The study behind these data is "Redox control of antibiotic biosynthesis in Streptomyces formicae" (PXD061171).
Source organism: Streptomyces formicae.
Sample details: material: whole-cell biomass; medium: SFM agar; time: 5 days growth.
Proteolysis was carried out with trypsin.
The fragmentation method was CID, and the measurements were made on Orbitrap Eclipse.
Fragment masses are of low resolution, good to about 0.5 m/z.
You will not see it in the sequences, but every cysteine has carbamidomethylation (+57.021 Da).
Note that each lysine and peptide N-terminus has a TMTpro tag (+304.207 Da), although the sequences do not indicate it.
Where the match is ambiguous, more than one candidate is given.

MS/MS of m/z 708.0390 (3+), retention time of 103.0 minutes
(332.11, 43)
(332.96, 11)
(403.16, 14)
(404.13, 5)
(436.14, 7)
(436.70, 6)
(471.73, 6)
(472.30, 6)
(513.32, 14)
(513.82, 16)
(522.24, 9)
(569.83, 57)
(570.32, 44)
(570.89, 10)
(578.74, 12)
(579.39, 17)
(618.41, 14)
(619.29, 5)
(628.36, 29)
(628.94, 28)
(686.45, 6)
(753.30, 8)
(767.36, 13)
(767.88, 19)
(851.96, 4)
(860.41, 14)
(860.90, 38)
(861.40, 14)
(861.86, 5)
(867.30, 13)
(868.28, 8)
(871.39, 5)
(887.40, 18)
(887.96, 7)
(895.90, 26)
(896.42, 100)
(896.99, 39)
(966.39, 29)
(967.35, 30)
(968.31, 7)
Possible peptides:
- ALEPGVATLVDYWAPSE, 90%
Modified residues: only the fixed ones | Molecular formula: C92[13C]7H149N19[15N]2O30 | Monoisotopic mass: 2121.0955 Da | Error: -0.1 ppm | Matched intensity: 55% | Bonds covered: 9 of 16 | From protein: Phosphohistidine phosphatase SixA (KY5_1713c, A0A291Q4R7) | Position in protein: 156-172 | Protein's organism: Streptomyces formicae | Residues whose order the peaks leave open: A1-E3, P4-V6, D11-Y12, P15-E17
Peak labels:
m/z 332.11: y3 +PSE
m/z 403.16: y4 +A
m/z 867.30: y7 +DYW
m/z 966.39: y8 +V
m/z 618.41: b3 +ALE
m/z 871.39: b6 +PGV
m/z 471.73: b7²⁺ +A
m/z 522.24: b8²⁺ +T
m/z 578.74: b9²⁺ +L
m/z 628.36: b10²⁺ +V
m/z 767.88: b12²⁺ +DY
m/z 860.90: b13²⁺ +W
m/z 896.42: b14²⁺ +A
m/z 513.32: b8-H2O²⁺
m/z 569.83: b9-H2O²⁺
m/z 404.13: y4 13C
m/z 619.29: b3 13C
m/z 868.28: y7 13C